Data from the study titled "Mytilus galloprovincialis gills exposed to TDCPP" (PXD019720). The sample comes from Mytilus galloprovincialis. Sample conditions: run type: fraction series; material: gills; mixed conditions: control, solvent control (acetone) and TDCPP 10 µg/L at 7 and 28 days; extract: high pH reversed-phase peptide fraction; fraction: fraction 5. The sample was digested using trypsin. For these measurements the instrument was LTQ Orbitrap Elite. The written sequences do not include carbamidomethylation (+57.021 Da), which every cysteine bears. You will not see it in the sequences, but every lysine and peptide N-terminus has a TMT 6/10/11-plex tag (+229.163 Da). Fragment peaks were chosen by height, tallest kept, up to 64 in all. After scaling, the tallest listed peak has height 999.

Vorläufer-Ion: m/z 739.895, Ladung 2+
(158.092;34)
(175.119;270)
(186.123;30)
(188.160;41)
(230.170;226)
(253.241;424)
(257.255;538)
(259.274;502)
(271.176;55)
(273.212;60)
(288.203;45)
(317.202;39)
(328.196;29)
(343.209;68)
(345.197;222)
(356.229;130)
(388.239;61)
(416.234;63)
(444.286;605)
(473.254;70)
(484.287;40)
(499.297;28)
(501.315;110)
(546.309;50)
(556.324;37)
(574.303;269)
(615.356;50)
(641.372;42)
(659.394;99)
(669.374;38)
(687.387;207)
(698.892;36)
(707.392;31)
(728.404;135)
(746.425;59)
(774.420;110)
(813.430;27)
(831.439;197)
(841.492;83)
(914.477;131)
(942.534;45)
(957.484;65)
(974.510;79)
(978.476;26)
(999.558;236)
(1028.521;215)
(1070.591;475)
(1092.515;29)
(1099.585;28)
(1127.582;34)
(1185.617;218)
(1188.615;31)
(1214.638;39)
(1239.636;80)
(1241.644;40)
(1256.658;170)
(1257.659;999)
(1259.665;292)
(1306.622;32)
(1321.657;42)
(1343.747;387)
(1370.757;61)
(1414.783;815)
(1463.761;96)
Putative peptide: DAGTISGM[Oxidation]NVLR
Est. probability: 99%
Modifications: oxidation on M8
Share of listed intensity explained: 38%
Cleavages seen: 11 of 11
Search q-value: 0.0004
Observed mass: 1477.775 Da
Residues whose order the peaks leave open: none
What each peak is: 175.12 (y1), 288.20 (y2), 501.32 (y4), 345.20 (b1), 416.23 (b2), 473.25 (b3), 574.30 (b4), 687.39 (b5), 774.42 (b6), 831.44 (b7), 978.48 (b8), 1092.52 (b9), 158.09 (y1-NH3), 271.18 (y2-NH3), 484.29 (y4-NH3), 641.37 (y6-CH4SO), 728.40 (y7-CH4SO), 841.49 (y8-CH4SO), 942.53 (y9-CH4SO), 999.56 (y10-CH4SO), 1070.59 (y11-CH4SO), 669.37 (b5-H2O), 813.43 (b7-H2O), 914.48 (b8-CH4SO), 1028.52 (b9-CH4SO), 1127.58 (b10-CH4SO), 317.20 (a1), 388.24 (a2), 546.31 (a4), 659.39 (a5), 746.43 (a6), 230.17 (tag ion)